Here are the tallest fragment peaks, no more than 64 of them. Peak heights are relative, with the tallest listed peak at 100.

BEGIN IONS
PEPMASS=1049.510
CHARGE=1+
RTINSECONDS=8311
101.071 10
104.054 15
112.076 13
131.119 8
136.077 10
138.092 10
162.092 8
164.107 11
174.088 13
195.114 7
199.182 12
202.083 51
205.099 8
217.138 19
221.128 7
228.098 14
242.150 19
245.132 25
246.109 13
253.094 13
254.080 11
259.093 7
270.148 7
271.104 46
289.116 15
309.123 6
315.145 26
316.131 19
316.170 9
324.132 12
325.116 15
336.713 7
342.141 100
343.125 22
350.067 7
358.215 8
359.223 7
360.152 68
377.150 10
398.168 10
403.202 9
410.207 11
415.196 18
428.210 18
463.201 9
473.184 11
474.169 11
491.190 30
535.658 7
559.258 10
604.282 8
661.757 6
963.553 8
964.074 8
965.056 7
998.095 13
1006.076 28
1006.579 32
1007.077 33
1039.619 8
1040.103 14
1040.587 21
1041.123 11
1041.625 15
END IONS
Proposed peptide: NSSAMLLQW [0.99]
Share of listed intensity explained: 44%; Protein's organism: Homo sapiens; Observed mass: 1048.503 Da
Interpreted peaks: 205.099: y(1), 202.083: b(2), 289.116: b(3), 360.152: b(4), 491.190: b(5), 604.282: b(6), 315.145: y(2)-H2O, 342.141: b(4)-H2O, 343.125: b(4)-NH3, 473.184: b(5)-H2O, 474.169: b(5)-NH3, 174.088: a(2), 463.201: a(5), 228.098: int. SSA-H2O, 246.109: int. SSA, 316.170: int. AML, 358.215: int. MLL, 377.150: int. SSAM, 403.202: int. SAML, 101.071: immonium Q, 104.054: immonium M

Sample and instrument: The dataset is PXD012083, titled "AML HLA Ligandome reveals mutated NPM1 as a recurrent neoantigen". The sample material stems from Homo sapiens. Conditions of this sample: material: peripheral blood mononuclear cells; clinical group: acute myeloid leukemia; extract: HLA-bound peptides (immunoprecipitation). Digestion: none; peptides measured without protease treatment. Precursor fragmentation: HCD.